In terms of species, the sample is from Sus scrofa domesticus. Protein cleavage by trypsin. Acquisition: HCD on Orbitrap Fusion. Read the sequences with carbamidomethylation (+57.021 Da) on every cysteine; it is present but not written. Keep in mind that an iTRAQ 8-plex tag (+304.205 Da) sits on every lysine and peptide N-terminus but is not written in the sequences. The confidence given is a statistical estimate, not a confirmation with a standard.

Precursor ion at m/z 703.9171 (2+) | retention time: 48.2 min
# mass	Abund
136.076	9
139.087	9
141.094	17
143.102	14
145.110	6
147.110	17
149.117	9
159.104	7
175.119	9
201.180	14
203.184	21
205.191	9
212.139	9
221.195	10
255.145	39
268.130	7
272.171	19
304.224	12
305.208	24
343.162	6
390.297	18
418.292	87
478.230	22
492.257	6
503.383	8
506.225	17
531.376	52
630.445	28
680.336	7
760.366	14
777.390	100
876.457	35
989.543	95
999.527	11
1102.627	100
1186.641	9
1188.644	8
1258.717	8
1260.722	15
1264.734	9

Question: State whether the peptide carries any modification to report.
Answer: No modifications to list.

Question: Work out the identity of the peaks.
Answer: {"y1": 175.119, "y2": 272.171, "y4": 492.257, "y6": 680.336, "y7": 777.390, "y8": 876.457, "y9": 989.543, "b1": 418.292, "b2": 531.376, "b3": 630.445, "y2-NH3": 255.145, "y7-NH3": 760.366, "a1": 390.297, "a2": 503.383, "int PSTG": 343.162, "int PSTGY": 506.225, "Y immonium": 136.076}

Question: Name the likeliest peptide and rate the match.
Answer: ILVPSTGYPR [0.99]